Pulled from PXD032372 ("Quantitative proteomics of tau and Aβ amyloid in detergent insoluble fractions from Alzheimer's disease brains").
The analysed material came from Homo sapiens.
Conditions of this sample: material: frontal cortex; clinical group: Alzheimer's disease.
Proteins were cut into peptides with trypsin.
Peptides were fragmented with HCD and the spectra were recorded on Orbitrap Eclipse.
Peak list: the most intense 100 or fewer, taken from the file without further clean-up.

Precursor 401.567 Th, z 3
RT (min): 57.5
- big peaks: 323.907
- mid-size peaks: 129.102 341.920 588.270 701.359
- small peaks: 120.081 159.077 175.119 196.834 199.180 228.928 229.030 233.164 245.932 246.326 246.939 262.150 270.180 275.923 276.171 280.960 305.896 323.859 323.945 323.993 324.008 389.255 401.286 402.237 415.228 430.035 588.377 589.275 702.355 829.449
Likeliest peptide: IIFKLPNDSR
Match confidence: firm, 99%
Monoisotopic mass: 1201.6819 Da
Bond coverage: 5 of 9
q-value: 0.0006
From protein: FAS-associated factor 2 (FAF2, Q96CS3)
Protein positions: 364-373
Order not fixed by the main ion series: I1-F3, P6-D8
Fragment ions: y5 = 588.270 | y6 = 701.359 | y2 = 262.150 | y5+i = 589.275 | F immonium = 120.081 | IFK internal = 389.255 | a2 = 199.180 | y7 = 829.449 | y1 = 175.119 | y7^2 = 415.228